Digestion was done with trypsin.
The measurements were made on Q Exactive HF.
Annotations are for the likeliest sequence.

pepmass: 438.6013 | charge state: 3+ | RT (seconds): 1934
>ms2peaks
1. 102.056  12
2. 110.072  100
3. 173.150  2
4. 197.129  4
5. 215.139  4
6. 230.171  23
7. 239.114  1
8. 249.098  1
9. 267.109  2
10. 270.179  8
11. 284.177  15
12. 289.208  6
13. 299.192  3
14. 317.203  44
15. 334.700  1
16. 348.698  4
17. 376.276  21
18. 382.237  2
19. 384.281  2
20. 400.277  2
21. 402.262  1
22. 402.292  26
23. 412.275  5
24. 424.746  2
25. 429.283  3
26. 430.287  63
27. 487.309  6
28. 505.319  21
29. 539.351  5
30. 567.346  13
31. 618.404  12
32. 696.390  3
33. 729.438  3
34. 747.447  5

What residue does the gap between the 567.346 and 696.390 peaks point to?
Peak-to-peak difference 129.044; matches glutamate (E), residue mass 129.043.

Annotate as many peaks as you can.
y1 +K(tmt) = 376.276 | y2 +E = 505.319 | y3 +L = 618.404 | y4 +E = 747.447 | b1 +(tmt)-S = 317.203 | b2 +I = 430.287 | b3 +H = 567.346 | b3^2 = 284.177 | b4 +E = 696.390 | b4^2 = 348.698 | y2-H2O = 487.309 | y4-H2O = 729.438 | b2-H2O = 412.275 | a1 = 289.208 | a2 = 402.292 | a3 = 539.351 | internal HE-CO = 239.114 | internal HE-H2O = 249.098 | internal HE = 267.109 | immonium E = 102.056 | immonium H = 110.072 | cleaved tag = 230.171

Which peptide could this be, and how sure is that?
(tmt)-SIHELEK(tmt) [99%]

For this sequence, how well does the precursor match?
Error in ppm: +4.9 (calculated m/z 438.5992).

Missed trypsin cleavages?
There are none.